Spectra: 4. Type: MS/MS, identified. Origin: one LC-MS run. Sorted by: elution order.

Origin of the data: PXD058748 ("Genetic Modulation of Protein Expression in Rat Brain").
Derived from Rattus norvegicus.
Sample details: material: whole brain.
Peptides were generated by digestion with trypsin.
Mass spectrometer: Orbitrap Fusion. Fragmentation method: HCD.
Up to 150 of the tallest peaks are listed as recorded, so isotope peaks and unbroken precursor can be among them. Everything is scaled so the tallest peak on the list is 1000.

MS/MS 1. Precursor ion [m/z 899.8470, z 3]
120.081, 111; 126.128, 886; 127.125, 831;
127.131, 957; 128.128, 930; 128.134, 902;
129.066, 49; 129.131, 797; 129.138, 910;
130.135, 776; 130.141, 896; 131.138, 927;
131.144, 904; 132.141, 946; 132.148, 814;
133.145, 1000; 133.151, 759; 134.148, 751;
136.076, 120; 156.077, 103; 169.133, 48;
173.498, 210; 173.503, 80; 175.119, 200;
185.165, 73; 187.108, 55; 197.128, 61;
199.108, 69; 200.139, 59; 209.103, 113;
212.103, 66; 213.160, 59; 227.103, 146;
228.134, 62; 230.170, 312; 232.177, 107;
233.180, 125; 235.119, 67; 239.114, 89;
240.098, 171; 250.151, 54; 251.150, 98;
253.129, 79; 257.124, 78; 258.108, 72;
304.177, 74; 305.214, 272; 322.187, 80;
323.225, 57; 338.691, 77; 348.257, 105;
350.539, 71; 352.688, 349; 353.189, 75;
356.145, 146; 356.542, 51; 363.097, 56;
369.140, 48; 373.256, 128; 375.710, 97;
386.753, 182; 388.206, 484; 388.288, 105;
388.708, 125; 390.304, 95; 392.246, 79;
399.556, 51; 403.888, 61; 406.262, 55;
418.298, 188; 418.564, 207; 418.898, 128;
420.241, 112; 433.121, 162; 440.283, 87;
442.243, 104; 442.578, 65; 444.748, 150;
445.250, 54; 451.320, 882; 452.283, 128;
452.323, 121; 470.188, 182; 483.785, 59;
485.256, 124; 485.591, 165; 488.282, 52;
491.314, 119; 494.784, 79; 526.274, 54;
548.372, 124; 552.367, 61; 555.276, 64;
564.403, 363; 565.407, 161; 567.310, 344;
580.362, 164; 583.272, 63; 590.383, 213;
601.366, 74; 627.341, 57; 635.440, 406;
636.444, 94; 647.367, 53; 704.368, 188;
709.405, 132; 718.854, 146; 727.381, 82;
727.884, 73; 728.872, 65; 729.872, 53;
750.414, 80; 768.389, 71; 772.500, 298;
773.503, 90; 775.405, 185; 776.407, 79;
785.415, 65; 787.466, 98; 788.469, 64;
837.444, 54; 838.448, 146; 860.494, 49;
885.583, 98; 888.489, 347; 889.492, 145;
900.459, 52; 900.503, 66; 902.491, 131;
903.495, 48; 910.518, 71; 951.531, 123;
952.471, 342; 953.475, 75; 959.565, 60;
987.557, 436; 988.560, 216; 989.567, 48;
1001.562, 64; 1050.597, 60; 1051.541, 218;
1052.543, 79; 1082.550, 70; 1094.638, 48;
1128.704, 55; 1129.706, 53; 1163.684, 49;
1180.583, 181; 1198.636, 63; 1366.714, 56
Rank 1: [TMTpro]-FDHALVPEENISGVIHALK[TMTpro] (secure)
Residues the ladder does not order: P7-N10, S12-V14
Labelled peaks: 120.08 (immonium F), 126.13 (tag reporter), 127.13 (tag reporter), 127.13 (tag reporter), 128.13 (tag reporter), 128.13 (tag reporter), 129.13 (tag reporter), 129.14 (tag reporter), 130.14 (tag reporter), 130.14 (tag reporter), 131.14 (tag reporter), 131.14 (tag reporter), 132.14 (tag reporter), 132.15 (tag reporter), 133.15 (tag reporter), 133.15 (tag reporter), 134.15 (tag reporter), 305.21 (intact tag), 322.19 (int(HAL)), 352.69 (b3++), 353.19 (b3++ 13C), 356.15 (int(PEE)), 386.75 (y4++), 388.21 (b4++), 388.71 (b4++ 13C), 444.75 (b5++), 445.25 (b5++ 13C), 451.32 (y1), 452.28 (b1), 452.32 (y1 13C), 470.19 (int(PEEN)), 564.40 (y2), 565.41 (y2 13C), 567.31 (b2), 583.27 (int(PEENI)), 635.44 (y3), 636.44 (y3 13C), 704.37 (b3), 728.87 (b10++), 772.50 (y4), 773.50 (y4 13C), 775.41 (b4), 776.41 (b4 13C), 785.42 (b11++), 860.49 (a5), 885.58 (y5), 888.49 (b5), 889.49 (b5 13C), 959.57 (a6), 987.56 (b6), 988.56 (b6 13C), 989.57 (b6 13C2), 1128.70 (y8), 1129.71 (y8 13C)

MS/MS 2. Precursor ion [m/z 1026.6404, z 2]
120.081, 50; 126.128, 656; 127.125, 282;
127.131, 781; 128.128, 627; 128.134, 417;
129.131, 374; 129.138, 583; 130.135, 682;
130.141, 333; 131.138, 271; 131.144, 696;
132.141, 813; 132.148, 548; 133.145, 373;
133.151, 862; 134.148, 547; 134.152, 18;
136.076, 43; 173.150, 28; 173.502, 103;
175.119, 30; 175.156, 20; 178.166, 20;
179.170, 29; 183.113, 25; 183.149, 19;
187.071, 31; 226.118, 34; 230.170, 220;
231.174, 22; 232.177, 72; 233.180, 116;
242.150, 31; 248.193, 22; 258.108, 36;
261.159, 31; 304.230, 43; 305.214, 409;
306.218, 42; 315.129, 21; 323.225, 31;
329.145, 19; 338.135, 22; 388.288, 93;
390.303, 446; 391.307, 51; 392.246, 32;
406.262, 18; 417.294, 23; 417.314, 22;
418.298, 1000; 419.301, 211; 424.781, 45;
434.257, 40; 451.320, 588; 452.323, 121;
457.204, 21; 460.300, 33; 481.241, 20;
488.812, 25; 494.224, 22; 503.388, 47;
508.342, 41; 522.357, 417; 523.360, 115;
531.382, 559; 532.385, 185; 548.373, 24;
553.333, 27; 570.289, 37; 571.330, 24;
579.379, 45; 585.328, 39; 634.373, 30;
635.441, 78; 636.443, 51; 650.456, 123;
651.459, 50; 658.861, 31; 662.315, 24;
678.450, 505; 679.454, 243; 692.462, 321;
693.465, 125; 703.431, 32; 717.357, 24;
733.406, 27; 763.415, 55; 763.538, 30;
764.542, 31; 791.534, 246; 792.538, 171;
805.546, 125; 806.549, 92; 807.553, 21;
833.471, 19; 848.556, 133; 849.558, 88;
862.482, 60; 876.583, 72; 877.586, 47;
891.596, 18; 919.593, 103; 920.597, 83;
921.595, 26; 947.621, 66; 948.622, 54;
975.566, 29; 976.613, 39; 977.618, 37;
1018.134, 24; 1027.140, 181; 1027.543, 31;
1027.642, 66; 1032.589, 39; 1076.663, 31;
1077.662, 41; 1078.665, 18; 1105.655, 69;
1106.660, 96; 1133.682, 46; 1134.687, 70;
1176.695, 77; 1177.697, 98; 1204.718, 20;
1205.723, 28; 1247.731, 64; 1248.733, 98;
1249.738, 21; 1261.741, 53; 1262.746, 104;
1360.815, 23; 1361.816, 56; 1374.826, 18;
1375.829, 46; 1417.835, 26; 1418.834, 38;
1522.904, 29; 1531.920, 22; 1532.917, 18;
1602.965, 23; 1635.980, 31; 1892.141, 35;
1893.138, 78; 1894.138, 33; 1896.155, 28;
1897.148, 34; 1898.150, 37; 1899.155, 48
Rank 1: [TMTpro]-ILFLGAGEAALGIAK[TMTpro] (secure)
Residues the ladder does not order: none
Labelled peaks: 120.08 (immonium F), 126.13 (tag reporter), 127.13 (tag reporter), 127.13 (tag reporter), 128.13 (tag reporter), 128.13 (tag reporter), 129.13 (tag reporter), 129.14 (tag reporter), 130.14 (tag reporter), 130.14 (tag reporter), 131.14 (tag reporter), 131.14 (tag reporter), 132.14 (tag reporter), 132.15 (tag reporter), 133.15 (tag reporter), 133.15 (tag reporter), 134.15 (tag reporter), 134.15 (tag reporter), 187.07 (int(GE)), 242.15 (int(LGA)), 258.11 (int(AGE)), 261.16 (int(LF)), 305.21 (intact tag), 306.22 (intact tag 13C), 315.13 (int(GAGE)), 329.15 (int(AGEA)), 390.30 (a1), 391.31 (a1 13C), 418.30 (b1), 419.30 (b1 13C), 451.32 (y1), 452.32 (y1 13C), 503.39 (a2), 522.36 (y2), 523.36 (y2 13C), 531.38 (b2), 532.39 (b2 13C), 635.44 (y3), 636.44 (y3 13C), 650.46 (a3), 651.46 (a3 13C), 678.45 (b3), 679.45 (b3 13C), 692.46 (y4), 693.47 (y4 13C), 763.54 (a4), 791.53 (b4), 792.54 (b4 13C), 805.55 (y5), 806.55 (y5 13C), 807.55 (y5 13C2), 848.56 (b5), 849.56 (b5 13C), 876.58 (y6), 877.59 (y6 13C), 891.60 (a6), 919.59 (b6), 920.60 (b6 13C), 921.60 (b6 13C2), 947.62 (y7), 948.62 (a7), 976.61 (b7), 977.62 (b7 13C), 1018.13 (precursor-NH3++), 1076.66 (y8), 1077.66 (a8), 1078.67 (a8 13C), 1105.66 (b8), 1133.68 (y9), 1176.70 (b9), 1177.70 (b9 13C), 1204.72 (y10), 1205.72 (y10 13C), 1247.73 (b10), 1248.73 (b10 13C), 1249.74 (b10 13C2), 1261.74 (y11), 1360.82 (b11), 1374.83 (y12), 1417.84 (b12), 1418.83 (b12 13C)

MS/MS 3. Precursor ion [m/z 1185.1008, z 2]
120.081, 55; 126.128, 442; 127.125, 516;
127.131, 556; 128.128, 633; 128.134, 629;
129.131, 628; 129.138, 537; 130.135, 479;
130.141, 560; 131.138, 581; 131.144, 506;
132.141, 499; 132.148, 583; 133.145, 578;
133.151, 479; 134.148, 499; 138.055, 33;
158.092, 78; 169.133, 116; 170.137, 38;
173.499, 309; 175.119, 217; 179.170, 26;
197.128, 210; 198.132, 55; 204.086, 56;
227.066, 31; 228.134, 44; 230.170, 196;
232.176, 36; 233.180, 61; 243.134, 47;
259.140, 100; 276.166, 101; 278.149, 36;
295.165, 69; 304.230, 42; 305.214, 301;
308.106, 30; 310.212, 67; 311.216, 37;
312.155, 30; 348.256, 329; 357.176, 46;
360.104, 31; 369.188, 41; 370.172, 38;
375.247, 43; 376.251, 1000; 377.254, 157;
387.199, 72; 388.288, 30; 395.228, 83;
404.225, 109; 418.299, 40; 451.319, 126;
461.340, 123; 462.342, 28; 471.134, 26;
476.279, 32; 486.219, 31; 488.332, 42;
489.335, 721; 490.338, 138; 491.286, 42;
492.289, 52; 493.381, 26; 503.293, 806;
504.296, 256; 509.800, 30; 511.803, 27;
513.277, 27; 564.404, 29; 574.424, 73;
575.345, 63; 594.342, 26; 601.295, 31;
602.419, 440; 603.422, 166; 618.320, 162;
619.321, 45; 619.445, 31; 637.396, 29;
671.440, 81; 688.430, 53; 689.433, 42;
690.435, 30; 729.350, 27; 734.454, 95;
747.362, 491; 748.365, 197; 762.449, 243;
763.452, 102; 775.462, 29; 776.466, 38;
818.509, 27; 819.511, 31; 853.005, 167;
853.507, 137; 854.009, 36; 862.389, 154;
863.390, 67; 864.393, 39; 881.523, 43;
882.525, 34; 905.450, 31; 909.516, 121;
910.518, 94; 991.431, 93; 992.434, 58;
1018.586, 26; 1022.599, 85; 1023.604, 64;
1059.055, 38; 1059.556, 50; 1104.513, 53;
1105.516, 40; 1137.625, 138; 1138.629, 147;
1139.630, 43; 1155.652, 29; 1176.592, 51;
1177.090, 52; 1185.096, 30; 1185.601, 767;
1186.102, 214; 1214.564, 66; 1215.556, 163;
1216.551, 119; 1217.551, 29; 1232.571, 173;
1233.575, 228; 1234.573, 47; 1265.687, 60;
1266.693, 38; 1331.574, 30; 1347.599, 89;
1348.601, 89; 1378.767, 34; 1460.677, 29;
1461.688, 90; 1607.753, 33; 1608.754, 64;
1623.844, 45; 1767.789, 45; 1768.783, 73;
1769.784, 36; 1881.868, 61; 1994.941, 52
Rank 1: [TMTpro]-ALLC[Carbamidomethyl]FLDQLEDEDVQTR (secure)
Residues the ladder does not order: none
Labelled peaks: 120.08 (immonium F), 126.13 (tag reporter), 127.13 (tag reporter), 127.13 (tag reporter), 128.13 (tag reporter), 128.13 (tag reporter), 129.13 (tag reporter), 129.14 (tag reporter), 130.14 (tag reporter), 130.14 (tag reporter), 131.14 (tag reporter), 131.14 (tag reporter), 132.14 (tag reporter), 132.15 (tag reporter), 133.15 (tag reporter), 133.15 (tag reporter), 134.15 (tag reporter), 158.09 (y1-NH3), 175.12 (y1), 228.13 (int(VQ)), 243.13 (int(LE)), 259.14 (y2-NH3), 276.17 (y2), 305.21 (intact tag), 308.11 (int(C[Carbamidomethyl]F)), 348.26 (a1), 357.18 (int(LDQ)), 360.10 (int(DED)), 376.25 (b1), 377.25 (b1 13C), 387.20 (y3-NH3), 404.23 (y3), 461.34 (a2), 462.34 (a2 13C), 486.22 (int(DQLE)), 489.34 (b2), 490.34 (b2 13C), 503.29 (y4), 504.30 (y4 13C), 574.42 (a3), 601.30 (y5-NH3), 602.42 (b3), 603.42 (b3 13C), 618.32 (y5), 619.32 (y5 13C), 729.35 (y6-H2O), 734.45 (a4), 747.36 (y6), 748.37 (y6 13C), 762.45 (b4), 763.45 (b4 13C), 862.39 (y7), 863.39 (y7 13C), 864.39 (y7 13C2), 881.52 (a5), 882.53 (a5 13C), 909.52 (b5), 910.52 (b5 13C), 991.43 (y8), 992.43 (y8 13C), 1022.60 (b6), 1023.60 (b6 13C), 1104.51 (y9), 1105.52 (y9 13C), 1137.63 (b7), 1138.63 (b7 13C), 1139.63 (b7 13C2), 1176.59 (precursor-NH3++), 1177.09 (precursor-NH3++ 13C), 1185.10 (precursor++), 1214.56 (y10-H2O), 1215.56 (y10-NH3), 1216.55 (y10-NH3 13C), 1217.55 (y10-NH3 13C2), 1232.57 (y10), 1233.58 (y10 13C), 1234.57 (y10 13C2), 1265.69 (b8), 1266.69 (b8 13C), 1347.60 (y11), 1348.60 (y11 13C), 1378.77 (b9), 1460.68 (y12), 1607.75 (y13), 1608.75 (y13 13C), 1767.79 (y14), 1768.78 (y14 13C), 1769.78 (y14 13C2)

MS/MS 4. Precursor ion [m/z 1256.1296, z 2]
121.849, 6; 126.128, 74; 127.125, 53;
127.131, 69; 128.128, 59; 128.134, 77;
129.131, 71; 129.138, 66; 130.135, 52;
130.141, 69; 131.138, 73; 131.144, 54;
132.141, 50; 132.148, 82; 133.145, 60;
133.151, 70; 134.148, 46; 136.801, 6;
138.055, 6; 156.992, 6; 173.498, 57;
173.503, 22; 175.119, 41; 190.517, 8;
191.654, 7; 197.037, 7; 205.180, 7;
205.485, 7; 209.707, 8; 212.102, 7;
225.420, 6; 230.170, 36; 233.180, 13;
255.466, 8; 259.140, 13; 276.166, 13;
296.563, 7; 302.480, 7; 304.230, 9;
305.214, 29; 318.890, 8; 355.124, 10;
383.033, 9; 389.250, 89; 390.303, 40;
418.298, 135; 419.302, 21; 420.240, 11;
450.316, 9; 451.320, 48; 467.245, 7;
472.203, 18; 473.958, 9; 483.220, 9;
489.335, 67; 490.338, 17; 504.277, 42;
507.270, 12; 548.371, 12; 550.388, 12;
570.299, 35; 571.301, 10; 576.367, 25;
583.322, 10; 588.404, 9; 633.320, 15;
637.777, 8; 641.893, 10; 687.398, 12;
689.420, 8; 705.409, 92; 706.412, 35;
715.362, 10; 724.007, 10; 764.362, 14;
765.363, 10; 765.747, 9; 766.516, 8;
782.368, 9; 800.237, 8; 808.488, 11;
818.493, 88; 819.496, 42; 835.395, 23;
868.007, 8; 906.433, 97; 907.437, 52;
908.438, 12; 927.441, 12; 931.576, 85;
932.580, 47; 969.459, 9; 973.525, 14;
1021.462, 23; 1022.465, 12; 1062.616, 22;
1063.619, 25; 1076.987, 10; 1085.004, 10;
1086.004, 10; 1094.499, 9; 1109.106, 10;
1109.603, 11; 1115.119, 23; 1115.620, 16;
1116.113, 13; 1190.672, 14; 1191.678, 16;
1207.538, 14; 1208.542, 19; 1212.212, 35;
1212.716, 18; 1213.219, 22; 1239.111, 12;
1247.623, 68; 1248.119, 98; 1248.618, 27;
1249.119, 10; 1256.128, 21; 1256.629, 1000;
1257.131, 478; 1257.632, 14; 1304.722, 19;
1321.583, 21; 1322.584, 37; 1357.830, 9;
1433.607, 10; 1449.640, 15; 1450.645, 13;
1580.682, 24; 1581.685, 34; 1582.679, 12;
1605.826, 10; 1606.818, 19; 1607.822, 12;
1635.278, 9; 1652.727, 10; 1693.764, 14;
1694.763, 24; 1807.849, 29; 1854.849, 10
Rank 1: [TMTpro]-LASEILMQNWDAAMEDLTR (secure)
Residues the ladder does not order: none
Labelled peaks: 126.13 (tag reporter), 127.13 (tag reporter), 127.13 (tag reporter), 128.13 (tag reporter), 128.13 (tag reporter), 129.13 (tag reporter), 129.14 (tag reporter), 130.14 (tag reporter), 130.14 (tag reporter), 131.14 (tag reporter), 131.14 (tag reporter), 132.14 (tag reporter), 132.15 (tag reporter), 133.15 (tag reporter), 133.15 (tag reporter), 134.15 (tag reporter), 175.12 (y1), 259.14 (y2-NH3), 276.17 (y2), 305.21 (intact tag), 389.25 (y3), 390.30 (a1), 418.30 (b1), 419.30 (b1 13C), 489.34 (b2), 490.34 (b2 13C), 504.28 (y4), 548.37 (a3), 576.37 (b3), 633.32 (y5), 687.40 (b4-H2O), 705.41 (b4), 706.41 (b4 13C), 764.36 (y6), 765.36 (y6 13C), 818.49 (b5), 819.50 (b5 13C), 835.40 (y7), 906.43 (y8), 907.44 (y8 13C), 908.44 (y8 13C2), 931.58 (b6), 932.58 (b6 13C), 1021.46 (y9), 1022.47 (y9 13C), 1062.62 (b7), 1063.62 (b7 13C), 1190.67 (b8), 1191.68 (b8 13C), 1207.54 (y10), 1208.54 (y10 13C), 1247.62 (precursor-NH3++), 1248.12 (precursor-NH3++ 13C), 1248.62 (precursor-NH3++ 13C2), 1249.12 (precursor-NH3++ 13C3), 1256.13 (precursor++), 1304.72 (b9), 1321.58 (y11), 1449.64 (y12), 1450.65 (y12 13C), 1580.68 (y13), 1581.69 (y13 13C), 1582.68 (y13 13C2), 1605.83 (b11), 1693.76 (y14), 1694.76 (y14 13C)